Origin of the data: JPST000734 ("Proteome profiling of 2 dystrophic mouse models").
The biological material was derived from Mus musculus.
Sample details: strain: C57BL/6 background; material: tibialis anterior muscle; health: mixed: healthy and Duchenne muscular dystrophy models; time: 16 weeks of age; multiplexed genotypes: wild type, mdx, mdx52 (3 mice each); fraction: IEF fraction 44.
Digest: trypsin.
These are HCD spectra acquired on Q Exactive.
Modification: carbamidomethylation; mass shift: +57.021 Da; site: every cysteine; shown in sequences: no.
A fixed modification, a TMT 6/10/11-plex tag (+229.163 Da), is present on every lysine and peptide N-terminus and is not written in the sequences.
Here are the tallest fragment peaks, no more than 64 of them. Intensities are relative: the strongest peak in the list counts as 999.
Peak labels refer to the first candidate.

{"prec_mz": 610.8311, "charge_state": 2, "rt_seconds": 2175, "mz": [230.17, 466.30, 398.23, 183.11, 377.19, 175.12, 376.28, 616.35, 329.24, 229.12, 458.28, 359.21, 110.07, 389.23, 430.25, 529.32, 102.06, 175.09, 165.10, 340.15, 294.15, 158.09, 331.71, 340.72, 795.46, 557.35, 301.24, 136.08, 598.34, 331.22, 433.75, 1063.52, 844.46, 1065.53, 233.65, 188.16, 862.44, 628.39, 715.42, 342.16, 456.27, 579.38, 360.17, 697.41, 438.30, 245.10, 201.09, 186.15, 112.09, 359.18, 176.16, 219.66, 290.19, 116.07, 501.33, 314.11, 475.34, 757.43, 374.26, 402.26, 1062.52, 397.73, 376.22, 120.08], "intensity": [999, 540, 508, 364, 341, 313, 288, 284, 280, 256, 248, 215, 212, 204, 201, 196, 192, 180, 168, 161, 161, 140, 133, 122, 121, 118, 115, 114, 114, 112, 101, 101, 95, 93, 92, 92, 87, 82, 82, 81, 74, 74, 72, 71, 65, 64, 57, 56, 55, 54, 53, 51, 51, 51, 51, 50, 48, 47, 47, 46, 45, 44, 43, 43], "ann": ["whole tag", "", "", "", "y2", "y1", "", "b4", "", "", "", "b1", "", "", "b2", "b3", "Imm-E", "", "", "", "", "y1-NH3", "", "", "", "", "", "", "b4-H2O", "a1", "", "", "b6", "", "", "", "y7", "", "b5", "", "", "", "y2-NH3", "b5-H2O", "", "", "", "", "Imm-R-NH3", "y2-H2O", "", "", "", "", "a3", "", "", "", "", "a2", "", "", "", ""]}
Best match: EAVSVEW(ox)R
Confidence: 0.90
Lower-ranked matches: none close
Chemical formula: C51[13C]4H86N13[15N]O17
Theoretical neutral mass: 1219.6400 Da
Share of listed intensity explained: 39%
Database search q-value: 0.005
Species: Mus musculus
Precursor neutral mass: 1219.648 Da
Order taken from the database: none